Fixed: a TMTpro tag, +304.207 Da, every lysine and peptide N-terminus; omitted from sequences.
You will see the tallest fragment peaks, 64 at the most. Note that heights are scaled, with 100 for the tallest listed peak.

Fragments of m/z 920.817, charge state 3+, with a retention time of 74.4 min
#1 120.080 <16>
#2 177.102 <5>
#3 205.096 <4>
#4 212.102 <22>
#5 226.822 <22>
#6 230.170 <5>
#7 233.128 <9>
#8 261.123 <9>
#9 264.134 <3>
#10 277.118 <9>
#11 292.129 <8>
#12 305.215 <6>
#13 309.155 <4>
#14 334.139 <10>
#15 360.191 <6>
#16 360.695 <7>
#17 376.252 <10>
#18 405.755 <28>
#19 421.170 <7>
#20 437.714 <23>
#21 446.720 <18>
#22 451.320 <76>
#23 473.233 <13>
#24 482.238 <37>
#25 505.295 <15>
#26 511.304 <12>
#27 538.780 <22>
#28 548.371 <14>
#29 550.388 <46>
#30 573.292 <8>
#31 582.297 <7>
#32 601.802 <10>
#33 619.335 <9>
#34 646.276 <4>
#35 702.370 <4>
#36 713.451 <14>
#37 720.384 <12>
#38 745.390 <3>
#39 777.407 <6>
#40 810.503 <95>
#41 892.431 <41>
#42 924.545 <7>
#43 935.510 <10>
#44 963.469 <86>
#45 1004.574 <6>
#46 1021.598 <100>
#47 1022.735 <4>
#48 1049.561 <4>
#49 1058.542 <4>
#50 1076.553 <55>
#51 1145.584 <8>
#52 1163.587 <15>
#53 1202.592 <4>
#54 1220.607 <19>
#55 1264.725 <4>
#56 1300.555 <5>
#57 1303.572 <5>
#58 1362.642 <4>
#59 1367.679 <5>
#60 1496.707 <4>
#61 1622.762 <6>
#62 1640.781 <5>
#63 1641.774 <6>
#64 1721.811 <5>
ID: AEGGTGDAISGFEGSVPNPYVK (very high)
Modified residues: only the fixed ones | Bond coverage: 19 of 21 | Precursor neutral mass: 2759.429 Da
Assignments:
1021.598 y(6)
810.503 y(4)
963.469 b(8)
451.320 y(1)
1076.553 b(9)
550.388 y(2)
892.431 b(7)
405.755 y(4) 2+
212.102 internal PN
1220.607 b(11)
120.080 Imm-F
505.295 b(2)
1163.587 b(10)
713.451 y(3)
720.384 b(5)
511.304 y(6) 2+
376.252 b(1)
334.139 internal GFE
277.118 internal FE
233.128 internal PY-CO
619.335 b(4)
261.123 internal PY
292.129 internal SGF
1145.584 b(10)-H2O
924.545 y(5)
421.170 internal SGFE
305.215 tag ion
360.191 internal PYV
777.407 b(6)
1004.574 y(6)-NH3
1622.762 b(15)-H2O
1641.774 b(15) isotope
177.102 internal GF-CO
1367.679 b(12)
1640.781 b(15)
1058.542 b(9)-H2O
205.096 internal GF
702.370 b(5)-H2O
309.155 internal PNP
1202.592 b(11)-H2O
1496.707 b(13)
1264.725 y(9)

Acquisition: Proteins were proteolysed with trypsin. Spectra from Orbitrap Fusion Lumos.